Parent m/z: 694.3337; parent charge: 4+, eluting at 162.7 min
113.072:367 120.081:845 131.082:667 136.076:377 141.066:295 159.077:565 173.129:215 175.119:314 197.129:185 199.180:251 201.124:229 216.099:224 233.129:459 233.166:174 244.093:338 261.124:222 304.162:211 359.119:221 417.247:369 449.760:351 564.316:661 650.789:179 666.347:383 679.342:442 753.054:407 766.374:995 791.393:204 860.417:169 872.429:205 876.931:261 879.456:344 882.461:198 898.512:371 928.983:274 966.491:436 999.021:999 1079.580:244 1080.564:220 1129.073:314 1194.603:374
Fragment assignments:
175.119: y1 +R
304.162: y2 +E
417.247: y3 +I
564.316: y4 +F
679.342: y5 +D
766.374: y6 +S
879.456: y7 +L
966.491: y8 +S
1079.580: y9 +L
1194.603: y10 +D
882.461: y14^2
159.077: b2 +GT
141.066: b2-18
131.082: a2
173.129: int. LS-28
201.124: int. LS
216.099: int. TN
233.129: int. PY-28
244.093: int. NE
261.124: int. PY
359.119: int. NED
120.081: immonium F
136.076: immonium Y
Putative peptide: GTNEDPYPHK[Carboxymethyl]FHVDLSLSDFIER (0.70)

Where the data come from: Recorded for this sample: organism: Gallus gallus; fraction: high-pH fraction 7. Protein digestion was performed with trypsin. Instrument: Q Exactive, HCD.